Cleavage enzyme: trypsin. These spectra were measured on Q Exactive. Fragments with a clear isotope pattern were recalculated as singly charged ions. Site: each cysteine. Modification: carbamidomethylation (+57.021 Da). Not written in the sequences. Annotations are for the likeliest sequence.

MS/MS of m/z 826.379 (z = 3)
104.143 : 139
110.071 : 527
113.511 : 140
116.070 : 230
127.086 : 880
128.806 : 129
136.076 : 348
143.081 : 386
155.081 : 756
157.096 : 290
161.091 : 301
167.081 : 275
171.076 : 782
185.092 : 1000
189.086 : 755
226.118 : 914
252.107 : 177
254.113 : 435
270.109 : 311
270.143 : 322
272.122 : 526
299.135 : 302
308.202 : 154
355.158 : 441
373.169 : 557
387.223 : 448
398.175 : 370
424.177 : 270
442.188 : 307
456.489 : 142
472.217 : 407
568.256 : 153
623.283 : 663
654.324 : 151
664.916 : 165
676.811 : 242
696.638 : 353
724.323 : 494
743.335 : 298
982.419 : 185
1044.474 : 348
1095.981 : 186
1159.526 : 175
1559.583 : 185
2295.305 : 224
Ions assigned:
  398.175 y3 +HNQ
  623.283 y5 +PQ
  724.323 y6 +T
  189.086 b2 +ST
  171.076 b2-H2O
  272.122 b3-H2O
  373.169 b4-H2O
  161.091 a2
  110.071 immonium H
Peptide call: STTTPQTDVAPSHDESVTPQHNQ [weak, 60%]
Observed mass: 2476.115 Da